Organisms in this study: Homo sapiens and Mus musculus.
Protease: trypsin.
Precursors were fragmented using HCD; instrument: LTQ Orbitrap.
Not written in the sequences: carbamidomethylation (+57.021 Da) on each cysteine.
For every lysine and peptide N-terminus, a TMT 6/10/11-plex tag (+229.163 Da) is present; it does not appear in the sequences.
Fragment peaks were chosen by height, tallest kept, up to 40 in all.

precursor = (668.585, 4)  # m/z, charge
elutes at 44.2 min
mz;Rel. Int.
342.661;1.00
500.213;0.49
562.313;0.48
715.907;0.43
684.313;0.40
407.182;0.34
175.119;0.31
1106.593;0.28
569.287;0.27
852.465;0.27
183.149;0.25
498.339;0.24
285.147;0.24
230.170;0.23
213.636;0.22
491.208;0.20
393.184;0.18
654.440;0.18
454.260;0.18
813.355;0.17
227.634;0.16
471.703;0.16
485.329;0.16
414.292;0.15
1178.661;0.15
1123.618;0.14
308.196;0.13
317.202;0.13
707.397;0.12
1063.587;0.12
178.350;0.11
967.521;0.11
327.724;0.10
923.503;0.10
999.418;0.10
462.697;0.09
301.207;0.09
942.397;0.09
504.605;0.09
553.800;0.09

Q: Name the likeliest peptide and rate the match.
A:
1. SHDDEEGAGNPPIPEQDRPLLR (0.99)

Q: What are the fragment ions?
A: {"175.119": "y1", "227.634": "b2²⁺", "230.170": "tag ion", "285.147": "b3²⁺", "308.196": "int. PPI", "317.202": "b1", "327.724": "y5²⁺", "342.661": "b4²⁺", "407.182": "b5²⁺", "454.260": "b2", "462.697": "b6-H2O²⁺", "471.703": "b6²⁺", "491.208": "b7-H2O²⁺", "498.339": "y4", "500.213": "b7²⁺", "553.800": "y9-NH3²⁺", "562.313": "y9²⁺", "569.287": "b3", "654.440": "y5", "684.313": "b4", "707.397": "y12-NH3²⁺", "715.907": "y12²⁺", "813.355": "b5", "942.397": "b6", "999.418": "b7", "1106.593": "y9-NH3", "1123.618": "y9"}